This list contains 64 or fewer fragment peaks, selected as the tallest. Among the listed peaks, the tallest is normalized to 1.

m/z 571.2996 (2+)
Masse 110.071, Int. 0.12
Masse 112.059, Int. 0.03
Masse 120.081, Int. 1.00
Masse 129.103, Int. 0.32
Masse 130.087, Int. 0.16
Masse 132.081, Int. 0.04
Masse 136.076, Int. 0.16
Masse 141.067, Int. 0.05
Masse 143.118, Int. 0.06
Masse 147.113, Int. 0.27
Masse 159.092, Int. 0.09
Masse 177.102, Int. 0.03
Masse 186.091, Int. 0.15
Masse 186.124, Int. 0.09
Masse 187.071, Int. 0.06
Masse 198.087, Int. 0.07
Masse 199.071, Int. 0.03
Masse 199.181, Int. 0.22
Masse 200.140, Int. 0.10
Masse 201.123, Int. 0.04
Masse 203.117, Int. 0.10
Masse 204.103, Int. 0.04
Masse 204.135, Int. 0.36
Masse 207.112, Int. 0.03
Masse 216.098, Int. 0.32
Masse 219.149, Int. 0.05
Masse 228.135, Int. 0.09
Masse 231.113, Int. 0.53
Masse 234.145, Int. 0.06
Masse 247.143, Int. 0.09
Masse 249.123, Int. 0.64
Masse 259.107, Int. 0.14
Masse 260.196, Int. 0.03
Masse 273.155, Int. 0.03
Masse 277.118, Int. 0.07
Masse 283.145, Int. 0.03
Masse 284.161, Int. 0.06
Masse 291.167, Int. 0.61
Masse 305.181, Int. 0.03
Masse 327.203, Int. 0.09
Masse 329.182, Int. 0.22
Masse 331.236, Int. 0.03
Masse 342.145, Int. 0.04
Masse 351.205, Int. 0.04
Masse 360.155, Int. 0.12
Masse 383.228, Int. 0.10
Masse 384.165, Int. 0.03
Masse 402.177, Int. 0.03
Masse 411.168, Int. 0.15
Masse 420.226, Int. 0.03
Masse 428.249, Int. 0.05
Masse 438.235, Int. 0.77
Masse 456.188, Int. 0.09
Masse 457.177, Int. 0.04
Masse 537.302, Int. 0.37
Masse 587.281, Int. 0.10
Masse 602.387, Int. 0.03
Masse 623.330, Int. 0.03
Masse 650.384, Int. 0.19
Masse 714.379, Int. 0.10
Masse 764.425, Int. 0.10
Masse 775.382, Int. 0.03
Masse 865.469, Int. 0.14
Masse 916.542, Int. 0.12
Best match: EFTNLVFSGK
Certainty: 0.99
Alternatives: none close
Calculated mass: 1140.5815 Da
Intensity explained: 70%
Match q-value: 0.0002
Protein match: FeS assembly protein SufD (sufD, S5ZV01)
Residues: 20-29
Stretches of unproven order: E1-F2
Identified fragments:
Masse 110.071, Int. 0.12 = ?
Masse 112.059, Int. 0.03 = ?
Masse 120.081, Int. 1.00 = imm. F
Masse 129.103, Int. 0.32 = y1-H2O
Masse 130.087, Int. 0.16 = y1-NH3
Masse 132.081, Int. 0.04 = ?
Masse 136.076, Int. 0.16 = ?
Masse 141.067, Int. 0.05 = ?
Masse 143.118, Int. 0.06 = ?
Masse 147.113, Int. 0.27 = y1
Masse 159.092, Int. 0.09 = ?
Masse 177.102, Int. 0.03 = ?
Masse 186.091, Int. 0.15 = ?
Masse 186.124, Int. 0.09 = y2-H2O
Masse 187.071, Int. 0.06 = ?
Masse 198.087, Int. 0.07 = internal TN-H2O
Masse 199.071, Int. 0.03 = ?
Masse 199.181, Int. 0.22 = ?
Masse 200.140, Int. 0.10 = internal NL-CO
Masse 201.123, Int. 0.04 = ?
Masse 203.117, Int. 0.10 = ?
Masse 204.103, Int. 0.04 = ?
Masse 204.135, Int. 0.36 = y2
Masse 207.112, Int. 0.03 = ?
Masse 216.098, Int. 0.32 = internal TN
Masse 219.149, Int. 0.05 = internal VF-CO
Masse 228.135, Int. 0.09 = internal NL
Masse 231.113, Int. 0.53 = ?
Masse 234.145, Int. 0.06 = ?
Masse 247.143, Int. 0.09 = internal VF
Masse 249.123, Int. 0.64 = a2
Masse 259.107, Int. 0.14 = b2-H2O
Masse 260.196, Int. 0.03 = ?
Masse 273.155, Int. 0.03 = y3-H2O
Masse 277.118, Int. 0.07 = b2
Masse 283.145, Int. 0.03 = ?
Masse 284.161, Int. 0.06 = ?
Masse 291.167, Int. 0.61 = y3
Masse 305.181, Int. 0.03 = ?
Masse 327.203, Int. 0.09 = internal NLV
Masse 329.182, Int. 0.22 = internal TNL
Masse 331.236, Int. 0.03 = ?
Masse 342.145, Int. 0.04 = ?
Masse 351.205, Int. 0.04 = ?
Masse 360.155, Int. 0.12 = b3-H2O
Masse 383.228, Int. 0.10 = ?
Masse 384.165, Int. 0.03 = ?
Masse 402.177, Int. 0.03 = ?
Masse 411.168, Int. 0.15 = ?
Masse 420.226, Int. 0.03 = y4-H2O
Masse 428.249, Int. 0.05 = internal TNLV
Masse 438.235, Int. 0.77 = y4
Masse 456.188, Int. 0.09 = ?
Masse 457.177, Int. 0.04 = ?
Masse 537.302, Int. 0.37 = y5
Masse 587.281, Int. 0.10 = b5-H2O
Masse 602.387, Int. 0.03 = ?
Masse 623.330, Int. 0.03 = ?
Masse 650.384, Int. 0.19 = y6
Masse 714.379, Int. 0.10 = ?
Masse 764.425, Int. 0.10 = y7
Masse 775.382, Int. 0.03 = ?
Masse 865.469, Int. 0.14 = y8
Masse 916.542, Int. 0.12 = ?

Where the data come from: The sample: organism: Treponema pedis; material: cell pellet. The protein sample was treated with trypsin for digestion. Instrument | Q Exactive.